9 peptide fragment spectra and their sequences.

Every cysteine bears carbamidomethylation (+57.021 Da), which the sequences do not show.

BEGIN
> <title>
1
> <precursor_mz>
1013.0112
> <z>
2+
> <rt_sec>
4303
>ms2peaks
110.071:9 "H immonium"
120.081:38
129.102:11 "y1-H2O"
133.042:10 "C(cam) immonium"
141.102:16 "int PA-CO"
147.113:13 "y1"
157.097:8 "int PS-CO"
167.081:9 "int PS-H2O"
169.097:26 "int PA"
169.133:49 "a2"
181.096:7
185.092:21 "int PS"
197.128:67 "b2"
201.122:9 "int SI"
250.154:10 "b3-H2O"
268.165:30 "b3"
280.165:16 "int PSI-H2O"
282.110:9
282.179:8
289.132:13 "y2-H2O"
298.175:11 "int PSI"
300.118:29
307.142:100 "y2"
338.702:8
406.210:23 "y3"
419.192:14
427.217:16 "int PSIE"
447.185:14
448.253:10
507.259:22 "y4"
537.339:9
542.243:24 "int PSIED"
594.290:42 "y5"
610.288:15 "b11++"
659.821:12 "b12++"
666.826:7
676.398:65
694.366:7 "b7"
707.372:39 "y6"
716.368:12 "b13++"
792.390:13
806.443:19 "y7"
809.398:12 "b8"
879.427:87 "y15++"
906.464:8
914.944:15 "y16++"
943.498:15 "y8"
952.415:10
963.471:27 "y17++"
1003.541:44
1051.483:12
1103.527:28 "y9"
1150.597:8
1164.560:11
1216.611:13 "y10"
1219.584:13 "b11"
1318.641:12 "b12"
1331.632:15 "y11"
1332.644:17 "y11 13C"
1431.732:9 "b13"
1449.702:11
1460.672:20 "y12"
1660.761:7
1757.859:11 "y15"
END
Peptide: VPAPSIEDICHVLSTVCK - confident, 99%
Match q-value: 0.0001; From protein: Replication factor C subunit 3 (RFC3, P40938); Order taken from the database: P4-I6

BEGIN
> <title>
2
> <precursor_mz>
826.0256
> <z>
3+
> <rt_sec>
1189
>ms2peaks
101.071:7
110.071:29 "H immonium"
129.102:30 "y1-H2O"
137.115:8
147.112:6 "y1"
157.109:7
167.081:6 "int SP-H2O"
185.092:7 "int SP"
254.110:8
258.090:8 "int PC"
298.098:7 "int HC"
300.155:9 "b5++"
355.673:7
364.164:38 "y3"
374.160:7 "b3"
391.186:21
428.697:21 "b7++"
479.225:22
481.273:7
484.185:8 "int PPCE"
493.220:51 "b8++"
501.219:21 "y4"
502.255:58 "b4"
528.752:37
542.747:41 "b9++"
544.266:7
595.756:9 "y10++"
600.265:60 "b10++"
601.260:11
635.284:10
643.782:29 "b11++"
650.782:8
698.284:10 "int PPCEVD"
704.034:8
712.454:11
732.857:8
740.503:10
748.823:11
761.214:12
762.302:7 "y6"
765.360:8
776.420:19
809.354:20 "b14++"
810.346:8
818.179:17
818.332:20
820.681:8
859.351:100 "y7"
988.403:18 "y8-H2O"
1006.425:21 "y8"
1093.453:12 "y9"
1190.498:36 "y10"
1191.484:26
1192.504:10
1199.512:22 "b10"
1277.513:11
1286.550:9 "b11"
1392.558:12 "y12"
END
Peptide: RCGKPPCEVDSPSFPCTHCGK - confident, 99%
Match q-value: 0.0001; From protein: Zinc finger protein 512B (ZNF512B, Q96KM6); Order taken from the database: R1-G3, P6-C7, C16-T17, C19-G20

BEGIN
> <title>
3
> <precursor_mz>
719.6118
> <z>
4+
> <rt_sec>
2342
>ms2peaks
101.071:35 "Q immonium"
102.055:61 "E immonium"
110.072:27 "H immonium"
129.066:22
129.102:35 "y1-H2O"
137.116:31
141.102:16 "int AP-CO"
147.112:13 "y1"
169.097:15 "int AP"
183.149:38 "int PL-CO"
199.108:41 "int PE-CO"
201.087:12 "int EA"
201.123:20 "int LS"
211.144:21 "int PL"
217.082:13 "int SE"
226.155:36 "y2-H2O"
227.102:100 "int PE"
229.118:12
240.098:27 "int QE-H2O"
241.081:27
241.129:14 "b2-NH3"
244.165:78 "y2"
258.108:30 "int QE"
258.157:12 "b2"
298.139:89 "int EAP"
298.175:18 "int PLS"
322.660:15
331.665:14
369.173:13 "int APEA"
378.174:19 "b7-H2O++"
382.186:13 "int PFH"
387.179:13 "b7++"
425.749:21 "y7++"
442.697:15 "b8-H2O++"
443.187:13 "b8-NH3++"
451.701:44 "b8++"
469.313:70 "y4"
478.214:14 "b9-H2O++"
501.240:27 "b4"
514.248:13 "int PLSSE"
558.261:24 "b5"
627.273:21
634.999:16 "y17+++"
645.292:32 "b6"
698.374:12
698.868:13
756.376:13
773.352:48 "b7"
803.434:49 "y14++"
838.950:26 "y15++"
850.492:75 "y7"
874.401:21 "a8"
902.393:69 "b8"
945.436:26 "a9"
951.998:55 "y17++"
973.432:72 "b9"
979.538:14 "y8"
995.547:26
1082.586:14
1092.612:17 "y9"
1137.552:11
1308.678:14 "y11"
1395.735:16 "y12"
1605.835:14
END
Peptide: TRQDGSQEAPEAPLSSELEPFHPKPK - confident, 99%
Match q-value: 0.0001; From protein: Mediator of DNA damage checkpoint protein 1 (MDC1, Q14676); Order taken from the database: T1-R2, Q3-D4, P10-E11, P13-L14, S16-E17, P20-H22, P23-K24

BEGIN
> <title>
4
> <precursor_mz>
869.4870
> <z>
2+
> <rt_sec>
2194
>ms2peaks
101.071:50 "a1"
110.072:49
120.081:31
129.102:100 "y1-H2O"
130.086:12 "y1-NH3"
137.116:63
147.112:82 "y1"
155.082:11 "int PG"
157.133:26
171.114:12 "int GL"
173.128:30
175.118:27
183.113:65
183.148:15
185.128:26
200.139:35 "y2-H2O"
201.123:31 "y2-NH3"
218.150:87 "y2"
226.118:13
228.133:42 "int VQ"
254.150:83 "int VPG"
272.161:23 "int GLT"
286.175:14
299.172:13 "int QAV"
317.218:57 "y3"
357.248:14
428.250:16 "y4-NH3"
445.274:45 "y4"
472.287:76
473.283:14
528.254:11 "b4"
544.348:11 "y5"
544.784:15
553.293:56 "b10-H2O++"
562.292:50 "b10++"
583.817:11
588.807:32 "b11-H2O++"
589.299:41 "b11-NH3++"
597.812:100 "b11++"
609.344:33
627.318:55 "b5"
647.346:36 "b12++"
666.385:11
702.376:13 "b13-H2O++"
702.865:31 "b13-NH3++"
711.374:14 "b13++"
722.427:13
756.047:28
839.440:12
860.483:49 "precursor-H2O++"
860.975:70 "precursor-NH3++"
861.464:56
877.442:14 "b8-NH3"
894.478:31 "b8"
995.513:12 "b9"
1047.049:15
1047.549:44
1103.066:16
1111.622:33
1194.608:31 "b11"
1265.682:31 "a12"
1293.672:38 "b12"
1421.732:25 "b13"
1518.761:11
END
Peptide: QQDRVPGLTQAVQVAK - confident, 99%
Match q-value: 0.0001; From protein: Kinesin-like protein KIF18B (KIF18B, Q86Y91); Order taken from the database: Q1-R4, P6-L8

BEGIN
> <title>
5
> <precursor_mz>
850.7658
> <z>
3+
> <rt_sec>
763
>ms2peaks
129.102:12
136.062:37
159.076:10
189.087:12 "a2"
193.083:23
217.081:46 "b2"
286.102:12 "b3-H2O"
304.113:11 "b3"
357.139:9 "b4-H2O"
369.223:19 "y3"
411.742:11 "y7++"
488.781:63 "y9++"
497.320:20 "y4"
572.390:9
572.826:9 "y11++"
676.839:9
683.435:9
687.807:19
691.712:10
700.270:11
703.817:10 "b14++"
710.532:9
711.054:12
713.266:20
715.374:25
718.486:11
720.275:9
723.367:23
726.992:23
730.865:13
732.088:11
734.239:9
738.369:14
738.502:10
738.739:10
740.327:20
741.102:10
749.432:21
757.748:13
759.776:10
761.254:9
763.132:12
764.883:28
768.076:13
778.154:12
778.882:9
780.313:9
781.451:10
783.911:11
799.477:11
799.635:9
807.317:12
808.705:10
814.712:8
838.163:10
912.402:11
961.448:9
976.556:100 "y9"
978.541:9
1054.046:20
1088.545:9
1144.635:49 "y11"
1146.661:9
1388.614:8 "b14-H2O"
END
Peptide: SESAASSTGKEDKQPAPGPVEKPPR - probable, 90%
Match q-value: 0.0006; From protein: Telomeric repeat-binding factor 2 (TERF2, Q15554); Order taken from the database: S1-E2, A4-Q14, P15-A16, P17-G18, P19-E21, P23-R25

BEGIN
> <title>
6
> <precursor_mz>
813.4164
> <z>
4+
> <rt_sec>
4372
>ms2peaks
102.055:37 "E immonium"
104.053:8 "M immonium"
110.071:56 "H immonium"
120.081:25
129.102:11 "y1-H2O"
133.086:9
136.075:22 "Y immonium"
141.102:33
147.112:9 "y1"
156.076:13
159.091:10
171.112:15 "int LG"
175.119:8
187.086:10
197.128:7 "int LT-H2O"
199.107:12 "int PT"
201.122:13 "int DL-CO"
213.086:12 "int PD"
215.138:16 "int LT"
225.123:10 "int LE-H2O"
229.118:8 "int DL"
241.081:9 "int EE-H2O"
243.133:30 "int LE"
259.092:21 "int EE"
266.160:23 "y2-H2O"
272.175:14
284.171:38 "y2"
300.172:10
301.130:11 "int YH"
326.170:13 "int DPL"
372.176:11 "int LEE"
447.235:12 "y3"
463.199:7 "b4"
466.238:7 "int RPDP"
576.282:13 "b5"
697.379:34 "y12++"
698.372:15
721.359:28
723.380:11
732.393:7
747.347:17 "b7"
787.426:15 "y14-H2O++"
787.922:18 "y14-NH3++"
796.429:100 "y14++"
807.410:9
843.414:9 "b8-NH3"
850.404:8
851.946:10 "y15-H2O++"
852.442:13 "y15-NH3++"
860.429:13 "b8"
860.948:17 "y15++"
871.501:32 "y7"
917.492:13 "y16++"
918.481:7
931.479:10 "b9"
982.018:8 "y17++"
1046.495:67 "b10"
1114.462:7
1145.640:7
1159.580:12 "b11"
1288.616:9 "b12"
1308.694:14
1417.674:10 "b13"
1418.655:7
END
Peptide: YPMALGNLADLEELEPTPGRPDPLTLYHK - probable, 90%; else PYMALGNLADLEELEPTPGRPDPLTLYHK - unlikely, 5%
These differ by one swap of neighbours.
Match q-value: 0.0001; From protein: Menin (MEN1, O00255); Order taken from the database: Y1-A4, G6-N7, P16-T17, P18-D22, P23-L26

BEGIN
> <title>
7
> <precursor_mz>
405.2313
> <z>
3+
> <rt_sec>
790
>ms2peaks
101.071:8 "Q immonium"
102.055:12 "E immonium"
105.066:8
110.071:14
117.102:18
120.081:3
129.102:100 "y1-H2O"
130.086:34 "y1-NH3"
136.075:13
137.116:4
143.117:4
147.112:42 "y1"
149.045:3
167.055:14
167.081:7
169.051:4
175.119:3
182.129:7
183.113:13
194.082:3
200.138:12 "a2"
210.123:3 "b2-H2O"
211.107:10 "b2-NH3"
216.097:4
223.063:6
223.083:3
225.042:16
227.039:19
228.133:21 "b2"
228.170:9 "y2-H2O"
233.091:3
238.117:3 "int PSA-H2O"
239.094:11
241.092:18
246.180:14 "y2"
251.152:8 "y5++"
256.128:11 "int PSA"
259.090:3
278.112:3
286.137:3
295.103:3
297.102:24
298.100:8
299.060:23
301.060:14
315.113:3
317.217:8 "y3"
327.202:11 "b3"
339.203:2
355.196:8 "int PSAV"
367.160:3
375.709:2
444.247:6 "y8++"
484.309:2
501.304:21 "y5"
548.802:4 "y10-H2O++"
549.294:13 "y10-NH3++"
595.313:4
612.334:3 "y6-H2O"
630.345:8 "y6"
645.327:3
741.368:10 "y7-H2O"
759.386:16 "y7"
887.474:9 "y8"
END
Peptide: VQVKEEPSAVK - confident, 99%
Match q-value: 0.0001; From protein: Proliferation marker protein Ki-67 (MKI67, P46013); Order taken from the database: V1-Q2, P7-S8

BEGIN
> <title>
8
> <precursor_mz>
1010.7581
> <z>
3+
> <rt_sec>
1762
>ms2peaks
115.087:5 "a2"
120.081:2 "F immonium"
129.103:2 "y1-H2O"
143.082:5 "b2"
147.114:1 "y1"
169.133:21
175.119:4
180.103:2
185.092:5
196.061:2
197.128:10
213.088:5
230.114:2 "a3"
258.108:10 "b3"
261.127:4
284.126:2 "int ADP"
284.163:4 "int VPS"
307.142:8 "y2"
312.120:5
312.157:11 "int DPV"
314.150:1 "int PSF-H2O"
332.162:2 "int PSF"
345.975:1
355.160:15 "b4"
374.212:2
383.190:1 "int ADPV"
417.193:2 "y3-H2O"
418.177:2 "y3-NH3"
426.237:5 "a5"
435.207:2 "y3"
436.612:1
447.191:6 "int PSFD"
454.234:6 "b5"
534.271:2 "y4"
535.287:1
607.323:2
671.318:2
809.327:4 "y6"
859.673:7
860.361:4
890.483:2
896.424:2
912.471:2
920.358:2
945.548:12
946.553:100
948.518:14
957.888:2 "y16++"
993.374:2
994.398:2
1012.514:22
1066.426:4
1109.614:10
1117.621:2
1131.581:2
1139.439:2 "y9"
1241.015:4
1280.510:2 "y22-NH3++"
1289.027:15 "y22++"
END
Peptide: AADPVPSFDESSQDTSEKSQDCDVQCK - probable, 90%
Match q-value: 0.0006; From protein: ATPase family AAA domain-containing protein 5 (ATAD5, Q96QE3); Order taken from the database: P6-S11, S12-K18, S19-D21, C22-D23

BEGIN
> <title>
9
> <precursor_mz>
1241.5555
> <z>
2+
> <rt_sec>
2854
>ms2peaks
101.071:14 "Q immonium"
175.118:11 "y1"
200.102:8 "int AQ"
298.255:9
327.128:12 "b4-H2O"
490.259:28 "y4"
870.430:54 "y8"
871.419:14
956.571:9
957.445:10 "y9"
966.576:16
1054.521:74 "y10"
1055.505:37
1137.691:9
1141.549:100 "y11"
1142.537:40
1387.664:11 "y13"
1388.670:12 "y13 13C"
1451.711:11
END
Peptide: DASAQQDSYEFVSPSPPADVSER - probable, 90%
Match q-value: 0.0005; From protein: BRCA1-associated RING domain protein 1 (BARD1, Q99728); Order taken from the database: D1-E10, F11-V12, P16-D19, V20-E22

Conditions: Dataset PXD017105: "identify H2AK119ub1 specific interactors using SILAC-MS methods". The sample comes from Homo sapiens. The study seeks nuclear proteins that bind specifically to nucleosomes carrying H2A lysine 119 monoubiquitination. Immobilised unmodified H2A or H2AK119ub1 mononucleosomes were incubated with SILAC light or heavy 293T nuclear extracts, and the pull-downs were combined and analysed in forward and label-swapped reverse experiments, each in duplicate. Experimental condition: strain: HEK293T; material: nuclear extract pull-down; extract: mononucleosome pull-down, in-gel digest; bait: H2AK119ub1 mononucleosome and unmodified H2A mononucleosome mixed. The enzyme used for digestion was trypsin. MS/MS on Q Exactive, fragmentation by HCD.